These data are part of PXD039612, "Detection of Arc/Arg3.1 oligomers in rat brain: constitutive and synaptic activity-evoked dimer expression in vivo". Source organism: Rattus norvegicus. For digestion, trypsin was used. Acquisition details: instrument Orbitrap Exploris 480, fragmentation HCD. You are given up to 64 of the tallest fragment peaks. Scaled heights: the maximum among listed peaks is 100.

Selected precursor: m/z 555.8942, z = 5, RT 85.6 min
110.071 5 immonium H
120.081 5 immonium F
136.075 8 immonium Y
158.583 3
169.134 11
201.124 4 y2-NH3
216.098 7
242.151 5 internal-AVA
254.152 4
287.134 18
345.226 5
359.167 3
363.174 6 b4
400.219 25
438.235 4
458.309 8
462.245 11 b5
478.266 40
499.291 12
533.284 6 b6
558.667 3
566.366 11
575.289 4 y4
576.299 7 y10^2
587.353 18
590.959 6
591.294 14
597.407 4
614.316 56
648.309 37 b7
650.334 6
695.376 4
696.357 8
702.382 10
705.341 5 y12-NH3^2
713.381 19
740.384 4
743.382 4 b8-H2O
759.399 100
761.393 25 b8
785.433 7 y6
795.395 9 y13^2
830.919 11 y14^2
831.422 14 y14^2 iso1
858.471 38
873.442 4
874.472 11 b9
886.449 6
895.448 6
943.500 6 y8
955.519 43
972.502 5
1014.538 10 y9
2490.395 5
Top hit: HGPAVADLLLQAYQFHAASPLH(+57.02)YAK
Match probability: 30%
Not ruled out: HGPAVADLLLQAYQFHAASPLHYAK(+57.02) (30%); anything else (40%)
Too few site-determining ions to place the modification firmly.